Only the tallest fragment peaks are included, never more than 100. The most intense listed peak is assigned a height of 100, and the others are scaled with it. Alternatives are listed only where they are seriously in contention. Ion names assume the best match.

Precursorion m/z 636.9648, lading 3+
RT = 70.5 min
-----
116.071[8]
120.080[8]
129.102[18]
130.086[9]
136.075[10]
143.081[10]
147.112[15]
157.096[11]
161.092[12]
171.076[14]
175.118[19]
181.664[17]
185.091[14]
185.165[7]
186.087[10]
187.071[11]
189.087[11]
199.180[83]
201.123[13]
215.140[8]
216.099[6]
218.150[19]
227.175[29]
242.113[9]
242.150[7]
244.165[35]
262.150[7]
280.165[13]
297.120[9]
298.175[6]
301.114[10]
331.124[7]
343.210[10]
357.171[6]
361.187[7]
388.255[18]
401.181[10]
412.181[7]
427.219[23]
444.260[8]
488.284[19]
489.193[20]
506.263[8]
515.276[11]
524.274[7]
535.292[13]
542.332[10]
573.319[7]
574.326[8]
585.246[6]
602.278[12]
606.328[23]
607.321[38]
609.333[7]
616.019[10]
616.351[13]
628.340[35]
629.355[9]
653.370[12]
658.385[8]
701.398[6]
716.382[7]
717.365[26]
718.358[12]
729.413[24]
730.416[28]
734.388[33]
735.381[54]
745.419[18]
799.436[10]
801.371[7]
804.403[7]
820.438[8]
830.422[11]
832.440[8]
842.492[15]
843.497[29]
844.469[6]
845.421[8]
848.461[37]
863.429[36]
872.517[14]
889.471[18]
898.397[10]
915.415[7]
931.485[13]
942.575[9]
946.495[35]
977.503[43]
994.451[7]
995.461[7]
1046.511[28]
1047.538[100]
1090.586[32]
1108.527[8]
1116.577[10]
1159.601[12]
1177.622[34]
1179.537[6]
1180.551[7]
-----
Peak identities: y(1)-18 (129.10), y(1)-17 (130.09), y(1) (147.11), a(2) (161.09), b(2)-18 (171.08), b(2) (189.09), y(2)-17 (201.12), y(2) (218.15), b(3)-18 (242.11), int GIA (242.15), int AND (301.11), y(4) (388.26), b(5) (489.19), y(5) (535.29), y(6)-64 (542.33), b(6)-17 (585.25), b(6) (602.28), y(6) (606.33), y(7)-17 (717.37), y(7) (734.39), b(8) (801.37), y(8)-18 (845.42), y(8) (863.43), b(9)-17 (898.40), b(9) (915.42)
Possible peptides: {"STANDIQANMEQAM(ox)GIAK": "99%"}
Mods: oxidation on M14
Formula: C76H129N23O30S2
Precursor mass error: +0.4 ppm
Cleavages seen: 12 of 17
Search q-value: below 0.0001
Taxon: Mycobacterium tuberculosis
Precursor neutral mass: 1907.873 Da
Stretches of unproven order: S1-T2, A3-D5, Q7-A8, G15-I16

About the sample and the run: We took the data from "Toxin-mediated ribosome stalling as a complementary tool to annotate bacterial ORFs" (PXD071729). The sample was sourced from Mycobacterium tuberculosis H37Rv. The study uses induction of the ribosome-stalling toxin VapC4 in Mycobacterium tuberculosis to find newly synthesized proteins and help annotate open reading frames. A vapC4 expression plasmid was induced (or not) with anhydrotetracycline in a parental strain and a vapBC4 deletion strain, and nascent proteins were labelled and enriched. The protease used was trypsin. Note that the instrument was Orbitrap Eclipse.